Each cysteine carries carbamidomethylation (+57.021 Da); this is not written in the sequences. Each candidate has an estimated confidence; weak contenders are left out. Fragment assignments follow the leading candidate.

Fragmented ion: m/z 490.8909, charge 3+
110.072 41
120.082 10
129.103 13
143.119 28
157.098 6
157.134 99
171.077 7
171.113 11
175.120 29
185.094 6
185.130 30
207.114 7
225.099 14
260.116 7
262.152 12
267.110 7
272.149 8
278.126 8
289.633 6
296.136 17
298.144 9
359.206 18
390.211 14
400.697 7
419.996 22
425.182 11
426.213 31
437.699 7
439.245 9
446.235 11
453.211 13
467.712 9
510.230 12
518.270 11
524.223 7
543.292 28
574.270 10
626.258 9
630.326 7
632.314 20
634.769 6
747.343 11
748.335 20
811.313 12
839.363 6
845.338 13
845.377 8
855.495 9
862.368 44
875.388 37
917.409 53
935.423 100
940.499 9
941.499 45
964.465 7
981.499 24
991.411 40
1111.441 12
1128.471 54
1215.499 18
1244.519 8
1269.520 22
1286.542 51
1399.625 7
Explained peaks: 110.072 -> imm. H | 157.134 -> a(2) | 175.120 -> y(1) | 185.130 -> b(2) | 225.099 -> SH internal | 262.152 -> y(2) | 267.110 -> HE internal | 278.126 -> ASH-H2O internal | 296.136 -> ASH internal | 390.211 -> y(3) | 425.182 -> ASHE internal | 518.270 -> y(4) | 632.314 -> y(5) | 634.769 -> y(11)-H2O²⁺ | 747.343 -> y(6) | 839.363 -> b(8) | 845.338 -> y(7)-NH3 | 862.368 -> y(7) | 991.411 -> y(8) | 1111.441 -> y(9)-NH3 | 1128.471 -> y(9) | 1215.499 -> y(10) | 1269.520 -> y(11)-NH3 | 1286.542 -> y(11) | 1399.625 -> y(12)
Candidate peptides:
- AIASHEN[Deamidated]DNQQSR, 50%
- ALASHEN[Deamidated]DNQQSR, 50%
The I/L forms fit the peaks equally well.
Measured neutral mass: 1469.651 Da

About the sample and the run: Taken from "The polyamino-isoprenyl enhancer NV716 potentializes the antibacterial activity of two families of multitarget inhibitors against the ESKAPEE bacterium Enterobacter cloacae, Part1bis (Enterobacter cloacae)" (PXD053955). Taxonomy: Enterobacter cloacae. The sample: strain: ATCC 23355; material: cell lysate; extract: streptavidin enrichment of click-labelled proteins. The proteins were cleaved with trypsin. Data acquired on Q Exactive Plus. Fragments with a clear isotope pattern were recalculated as singly charged ions.